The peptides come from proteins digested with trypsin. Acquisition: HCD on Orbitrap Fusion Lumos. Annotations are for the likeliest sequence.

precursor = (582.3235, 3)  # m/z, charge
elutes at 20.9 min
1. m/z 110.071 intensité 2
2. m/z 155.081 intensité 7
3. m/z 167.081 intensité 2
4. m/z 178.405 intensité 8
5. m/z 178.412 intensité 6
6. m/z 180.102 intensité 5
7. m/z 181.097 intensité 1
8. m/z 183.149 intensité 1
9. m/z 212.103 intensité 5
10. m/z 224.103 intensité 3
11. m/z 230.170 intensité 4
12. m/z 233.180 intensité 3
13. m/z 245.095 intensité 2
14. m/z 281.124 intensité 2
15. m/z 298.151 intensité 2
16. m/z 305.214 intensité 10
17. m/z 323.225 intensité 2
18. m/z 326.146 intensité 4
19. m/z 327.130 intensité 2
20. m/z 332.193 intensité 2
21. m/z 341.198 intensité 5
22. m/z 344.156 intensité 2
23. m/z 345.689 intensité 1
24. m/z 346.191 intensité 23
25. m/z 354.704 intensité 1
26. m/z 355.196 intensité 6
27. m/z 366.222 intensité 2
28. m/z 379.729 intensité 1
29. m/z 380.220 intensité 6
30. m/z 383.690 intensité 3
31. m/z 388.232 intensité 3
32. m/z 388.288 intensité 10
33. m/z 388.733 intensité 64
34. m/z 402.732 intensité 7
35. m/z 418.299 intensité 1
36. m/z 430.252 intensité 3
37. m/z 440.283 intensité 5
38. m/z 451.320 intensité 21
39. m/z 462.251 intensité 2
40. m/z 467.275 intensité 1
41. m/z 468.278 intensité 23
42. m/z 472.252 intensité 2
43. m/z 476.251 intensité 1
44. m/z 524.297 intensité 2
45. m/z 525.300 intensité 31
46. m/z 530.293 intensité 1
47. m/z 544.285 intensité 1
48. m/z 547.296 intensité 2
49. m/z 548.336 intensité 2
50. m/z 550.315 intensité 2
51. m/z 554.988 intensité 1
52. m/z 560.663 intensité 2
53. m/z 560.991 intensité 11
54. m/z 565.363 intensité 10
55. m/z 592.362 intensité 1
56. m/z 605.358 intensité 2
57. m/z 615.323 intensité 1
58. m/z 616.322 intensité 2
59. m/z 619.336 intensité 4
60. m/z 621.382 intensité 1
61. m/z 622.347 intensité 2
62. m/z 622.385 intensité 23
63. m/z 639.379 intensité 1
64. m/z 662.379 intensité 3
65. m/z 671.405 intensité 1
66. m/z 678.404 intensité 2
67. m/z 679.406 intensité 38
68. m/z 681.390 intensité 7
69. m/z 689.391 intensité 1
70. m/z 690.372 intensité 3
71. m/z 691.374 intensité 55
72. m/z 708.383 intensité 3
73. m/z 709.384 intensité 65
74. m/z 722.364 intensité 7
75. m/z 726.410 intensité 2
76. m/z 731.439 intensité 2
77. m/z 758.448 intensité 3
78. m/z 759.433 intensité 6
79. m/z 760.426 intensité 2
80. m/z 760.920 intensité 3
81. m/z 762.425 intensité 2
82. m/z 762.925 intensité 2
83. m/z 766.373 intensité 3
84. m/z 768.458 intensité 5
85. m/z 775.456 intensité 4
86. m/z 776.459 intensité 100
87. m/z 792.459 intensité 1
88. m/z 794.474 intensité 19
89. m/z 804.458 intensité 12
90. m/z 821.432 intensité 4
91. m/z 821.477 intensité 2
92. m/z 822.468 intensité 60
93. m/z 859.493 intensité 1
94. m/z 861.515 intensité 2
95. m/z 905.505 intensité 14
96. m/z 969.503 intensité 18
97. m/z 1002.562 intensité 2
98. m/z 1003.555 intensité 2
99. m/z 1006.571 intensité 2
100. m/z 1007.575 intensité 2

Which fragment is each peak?
155.081 internal GP, 212.103 internal PGG, 245.095 internal M(+15.99)P, 305.214 cleaved tag, 326.146 internal PGGN, 355.196 internal GPSL, 380.220 y5-NH3++, 388.733 y5++, 430.252 y6-CH4SO++, 440.283 a1+, 451.320 y1+, 462.251 y6++, 468.278 b1+, 525.300 b2+, 548.336 y2-NH3+, 560.991 precursor-CH4SO+++, 565.363 y2+, 605.358 y3-NH3+, 622.347 b3+, 622.385 y3+, 662.379 y4-NH3+, 679.406 y4+, 681.390 a4+, 691.374 b4-H2O+, 709.384 b4+, 759.433 y5-NH3+, 776.459 y5+, 794.474 a5+, 804.458 b5-H2O+, 822.468 b5+, 859.493 y6-CH4SO+, 905.505 b6-CH4SO+, 969.503 b6+, 1002.562 b7-CH4SO+

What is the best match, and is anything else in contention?
- (+304.21)-YGPSLM(+15.99)PGGNK(+304.21): confident, 99%